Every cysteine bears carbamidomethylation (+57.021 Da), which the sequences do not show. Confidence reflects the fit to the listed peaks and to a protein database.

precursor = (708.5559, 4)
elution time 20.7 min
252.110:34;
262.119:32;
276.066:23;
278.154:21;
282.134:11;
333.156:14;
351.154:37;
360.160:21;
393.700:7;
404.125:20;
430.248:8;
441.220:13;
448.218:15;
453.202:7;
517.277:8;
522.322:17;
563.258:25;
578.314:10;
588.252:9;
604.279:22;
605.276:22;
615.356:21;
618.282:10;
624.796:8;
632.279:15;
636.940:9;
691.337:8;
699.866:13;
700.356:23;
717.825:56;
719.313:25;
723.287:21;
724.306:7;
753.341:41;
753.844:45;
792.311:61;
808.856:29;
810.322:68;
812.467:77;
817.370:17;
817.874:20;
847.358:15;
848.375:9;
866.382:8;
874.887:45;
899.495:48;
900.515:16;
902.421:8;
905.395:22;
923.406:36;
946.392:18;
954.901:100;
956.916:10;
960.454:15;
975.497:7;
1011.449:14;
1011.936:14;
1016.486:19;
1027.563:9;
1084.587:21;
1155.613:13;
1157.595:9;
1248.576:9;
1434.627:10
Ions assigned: 954.901 y15++, 810.322 b7, 792.311 b14++, 717.825 y11++, 874.887 y14++, 753.844 y12++ M+1, 753.341 y12++, 351.154 y5-H2O++, 923.406 b8, 252.110 b2, 808.856 y13-NH3++, 563.258 b5, 719.313 y5, 276.066 int DC, 905.395 b8-H2O, 604.279 y4, 723.287 b6, 278.154 y2, 360.160 y5++, 817.874 y13++ M+1, 404.125 int CDQ, 946.392 y15-NH3++, 817.370 y13++, 847.358 y6, 960.454 y7, 1011.449 y16++, 441.220 y3, 282.134 b5++, 1434.627 y11, 636.940 y15+++, 1248.576 y9, 624.796 y9++, 866.382 y14-NH3++, 453.202 b8-H2O++
Candidate: NHPVDCSICDQAGECKLQDYYMK
Assignment confidence: confident, 99%
Also possible: none found
Molecular formula: C117H179N33O41S4; Calculated monoisotopic mass: 2830.1819 Da; Error: +4.4 ppm; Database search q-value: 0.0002; Protein: NADH dehydrogenase I, G subunit (MXAN_2728, Q1D8S8); Location: 82-104; Species: Myxococcus xanthus; Observed mass: 2830.194 Da; Peptide ends: one end was not made by the enzyme; Residues whose order the peaks leave open: N1-H2, P3-D5, G13-E14, C15-K16, M22-K23

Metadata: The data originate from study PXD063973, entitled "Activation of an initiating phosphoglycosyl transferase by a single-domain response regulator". The sample was taken from Myxococcus xanthus DK 1622. Sample conditions: strain: DK1622 background; material: cells. Enzyme used for proteolysis: trypsin. Spectra were recorded on Orbitrap Exploris 480 using HCD fragmentation.